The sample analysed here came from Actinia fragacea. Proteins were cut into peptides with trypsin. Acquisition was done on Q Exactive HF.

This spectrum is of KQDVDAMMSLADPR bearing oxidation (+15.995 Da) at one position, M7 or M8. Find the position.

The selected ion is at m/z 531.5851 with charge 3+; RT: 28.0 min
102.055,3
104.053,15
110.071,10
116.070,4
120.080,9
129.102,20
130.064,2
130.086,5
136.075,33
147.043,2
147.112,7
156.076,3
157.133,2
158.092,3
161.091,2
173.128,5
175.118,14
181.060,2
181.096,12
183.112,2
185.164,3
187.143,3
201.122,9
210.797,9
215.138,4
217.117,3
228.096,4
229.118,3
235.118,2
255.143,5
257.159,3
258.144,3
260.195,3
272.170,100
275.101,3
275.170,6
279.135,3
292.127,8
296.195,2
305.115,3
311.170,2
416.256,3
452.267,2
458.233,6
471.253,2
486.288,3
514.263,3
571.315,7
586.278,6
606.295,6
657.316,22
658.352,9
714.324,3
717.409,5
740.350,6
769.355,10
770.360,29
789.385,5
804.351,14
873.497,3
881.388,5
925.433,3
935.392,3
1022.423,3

y7 at 789.385 and b7 at 804.351 can be explained by M7 but not by M8. The peptide is KQDVDAM[+15.9949]MSLADPR, with the modification on M7.

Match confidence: 0.99
Peak annotations: immonium M (104.05); b2-H2O++ (120.08); y1-NH3 (158.09); int(SL-CO) (173.13); y1 (175.12); int(SL-H2O) (183.11); int(SL) (201.12); y2-NH3 (255.14); b2 (257.16); y2 (272.17); y4 (458.23); b4 (471.25); y5 (571.32); b5 (586.28); b6 (657.32); y6 (658.35); b7-CH4SO (740.35); y7 (789.39); b7 (804.35); b8 (935.39); b9 (1022.42)